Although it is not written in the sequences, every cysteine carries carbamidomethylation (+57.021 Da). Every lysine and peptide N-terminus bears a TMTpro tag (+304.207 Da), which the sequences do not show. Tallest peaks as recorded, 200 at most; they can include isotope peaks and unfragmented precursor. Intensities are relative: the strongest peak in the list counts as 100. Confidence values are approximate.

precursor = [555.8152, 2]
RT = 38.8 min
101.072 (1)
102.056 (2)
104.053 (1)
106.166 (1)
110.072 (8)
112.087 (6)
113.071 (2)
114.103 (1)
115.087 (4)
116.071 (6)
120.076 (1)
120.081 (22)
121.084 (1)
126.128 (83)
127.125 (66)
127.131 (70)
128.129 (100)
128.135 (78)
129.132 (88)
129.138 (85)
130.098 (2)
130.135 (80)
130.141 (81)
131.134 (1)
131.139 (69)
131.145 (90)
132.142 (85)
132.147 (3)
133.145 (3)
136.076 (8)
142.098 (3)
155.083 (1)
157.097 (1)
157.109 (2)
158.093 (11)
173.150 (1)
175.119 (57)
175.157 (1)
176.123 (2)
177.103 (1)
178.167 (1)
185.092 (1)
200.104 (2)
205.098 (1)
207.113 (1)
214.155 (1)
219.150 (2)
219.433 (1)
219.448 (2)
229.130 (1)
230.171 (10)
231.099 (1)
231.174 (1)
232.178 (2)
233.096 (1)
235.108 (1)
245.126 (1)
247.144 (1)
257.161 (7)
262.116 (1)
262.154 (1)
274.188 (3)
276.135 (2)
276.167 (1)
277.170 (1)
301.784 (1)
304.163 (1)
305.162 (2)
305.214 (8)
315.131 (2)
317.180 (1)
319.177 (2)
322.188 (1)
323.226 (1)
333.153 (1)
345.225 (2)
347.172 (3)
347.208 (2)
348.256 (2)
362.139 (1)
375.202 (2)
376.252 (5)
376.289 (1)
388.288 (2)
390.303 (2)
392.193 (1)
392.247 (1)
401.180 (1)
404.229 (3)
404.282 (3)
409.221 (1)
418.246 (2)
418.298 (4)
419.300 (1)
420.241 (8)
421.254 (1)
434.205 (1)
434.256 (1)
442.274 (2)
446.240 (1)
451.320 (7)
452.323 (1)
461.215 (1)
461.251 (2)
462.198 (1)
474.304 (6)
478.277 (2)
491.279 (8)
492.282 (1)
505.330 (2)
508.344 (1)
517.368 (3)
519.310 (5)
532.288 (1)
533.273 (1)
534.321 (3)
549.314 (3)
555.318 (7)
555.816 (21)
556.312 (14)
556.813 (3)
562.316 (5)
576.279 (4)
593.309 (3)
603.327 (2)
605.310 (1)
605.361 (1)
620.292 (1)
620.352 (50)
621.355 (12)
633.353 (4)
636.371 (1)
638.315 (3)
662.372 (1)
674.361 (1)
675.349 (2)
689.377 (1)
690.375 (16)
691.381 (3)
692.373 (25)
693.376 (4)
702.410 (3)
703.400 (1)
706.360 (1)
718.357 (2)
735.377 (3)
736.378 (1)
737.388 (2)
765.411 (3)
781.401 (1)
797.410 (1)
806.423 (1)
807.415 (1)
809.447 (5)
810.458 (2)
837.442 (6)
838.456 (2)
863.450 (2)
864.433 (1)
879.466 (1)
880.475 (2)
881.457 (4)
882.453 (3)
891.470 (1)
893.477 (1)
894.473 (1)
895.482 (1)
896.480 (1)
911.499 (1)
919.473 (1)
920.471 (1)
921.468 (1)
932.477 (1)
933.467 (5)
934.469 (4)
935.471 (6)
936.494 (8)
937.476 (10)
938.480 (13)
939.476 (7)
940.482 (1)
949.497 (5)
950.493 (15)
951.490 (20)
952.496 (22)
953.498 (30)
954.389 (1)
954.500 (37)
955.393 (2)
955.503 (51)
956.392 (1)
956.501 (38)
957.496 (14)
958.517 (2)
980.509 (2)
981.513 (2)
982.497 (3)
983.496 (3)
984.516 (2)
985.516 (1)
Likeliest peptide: ADAAGFVR
Assignment confidence: 99%
Modified residues: only the fixed ones
Elemental formula: C43[13C]7H80N12[15N]2O14
Precursor error: +0.4 ppm
Backbone bonds with an ion: 7 of 7
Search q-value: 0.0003
Neutral mass: 1109.616 Da
Order not shown by the fragments: none
Peak assignments: 175.119 = y1, 274.188 = y2, 421.254 = y3, 478.277 = y4, 549.314 = y5, 620.352 = y6, 735.377 = y7, 376.252 = b1, 491.279 = b2, 562.316 = b3, 633.353 = b4, 690.375 = b5, 837.442 = b6, 157.109 = y1-18, 158.093 = y1-17, 257.161 = y2-17, 404.229 = y3-17, 461.251 = y4-17, 532.288 = y5-17, 603.327 = y6-17, 718.357 = y7-17, 348.256 = a1, 534.321 = a3, 605.361 = a4, 809.447 = a6, 555.816 = precursor^2+, 200.104 = internal AAG, 276.135 = internal AGF, 304.163 = internal GFV, 315.131 = internal DAAG, 347.172 = internal AAGF, 375.202 = internal AGFV, 112.087 = R-17 immonium, 120.081 = F immonium, 305.214 = intact tag, 126.128 = reporter ion, 127.125 = reporter ion, 127.131 = reporter ion, 128.129 = reporter ion, 128.135 = reporter ion, 129.132 = reporter ion, 129.138 = reporter ion, 130.135 = reporter ion, 130.141 = reporter ion, 131.134 = reporter ion, 131.139 = reporter ion, 131.145 = reporter ion, 132.142 = reporter ion, 132.147 = reporter ion, 133.145 = reporter ion, 121.084 = F immonium iso1, 176.123 = y1 iso1, 492.282 = b2 iso1, 621.355 = y6 iso1, 691.381 = b5 iso1, 736.378 = y7 iso1, 810.458 = a6 iso1
Another precursor seems to contribute: VTMEVAR, charge 2, m/z 555.32; its peaks: 345.225 = y3, 505.330 = b2, 605.310 = y5, 636.371 = b3, 706.360 = y6, 765.411 = b4

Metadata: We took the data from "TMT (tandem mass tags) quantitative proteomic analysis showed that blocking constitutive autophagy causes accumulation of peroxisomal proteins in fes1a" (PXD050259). Organism(s): Arabidopsis thaliana. Conditions of this sample: material: seedlings; medium: MS solid medium. Peptides were generated by digestion with trypsin. The mass spectrometer used was Q Exactive HF, with HCD as the fragmentation method.